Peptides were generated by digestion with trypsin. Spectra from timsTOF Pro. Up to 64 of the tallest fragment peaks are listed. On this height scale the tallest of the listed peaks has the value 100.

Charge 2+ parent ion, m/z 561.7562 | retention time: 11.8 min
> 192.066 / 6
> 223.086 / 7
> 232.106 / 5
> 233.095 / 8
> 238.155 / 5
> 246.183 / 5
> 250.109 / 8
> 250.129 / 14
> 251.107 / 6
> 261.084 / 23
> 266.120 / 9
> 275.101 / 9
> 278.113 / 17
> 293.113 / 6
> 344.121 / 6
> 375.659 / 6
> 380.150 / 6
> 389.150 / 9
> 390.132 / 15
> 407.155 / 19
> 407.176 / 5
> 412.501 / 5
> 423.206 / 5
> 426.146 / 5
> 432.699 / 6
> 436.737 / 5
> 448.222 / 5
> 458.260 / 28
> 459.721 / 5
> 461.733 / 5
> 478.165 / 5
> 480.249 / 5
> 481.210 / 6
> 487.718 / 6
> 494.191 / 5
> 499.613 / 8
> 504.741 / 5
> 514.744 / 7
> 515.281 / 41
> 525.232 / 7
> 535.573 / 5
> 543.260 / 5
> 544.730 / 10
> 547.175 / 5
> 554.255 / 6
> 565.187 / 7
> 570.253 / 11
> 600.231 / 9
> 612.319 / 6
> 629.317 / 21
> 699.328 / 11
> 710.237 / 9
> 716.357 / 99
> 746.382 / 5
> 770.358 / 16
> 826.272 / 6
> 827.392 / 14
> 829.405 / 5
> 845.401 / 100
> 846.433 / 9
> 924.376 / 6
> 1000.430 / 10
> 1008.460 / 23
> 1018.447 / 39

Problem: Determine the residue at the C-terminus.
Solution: K, lysine.

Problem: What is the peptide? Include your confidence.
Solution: NYESNGPDVK 99%

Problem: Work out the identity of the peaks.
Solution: 246.183 [y2]; 458.260 [y4]; 515.281 [y5]; 629.317 [y6]; 716.357 [y7]; 845.401 [y8]; 423.206 [y8^2]; 1008.460 [y9]; 504.741 [y9^2]; 278.113 [b2]; 407.155 [b3]; 494.191 [b4]; 699.328 [y7-NH3]; 827.392 [y8-H2O]; 261.084 [b2-NH3]; 389.150 [b3-H2O]; 390.132 [b3-NH3]; 275.101 [internal YE-H2O]; 293.113 [internal YE]

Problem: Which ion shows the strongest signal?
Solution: The peak at m/z 845.401 is the ion y8, which here means the last 8 residues (ESNGPDVK), charge 1+.

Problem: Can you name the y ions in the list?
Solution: y2, y4, y5, y6, y7, y8 and y9.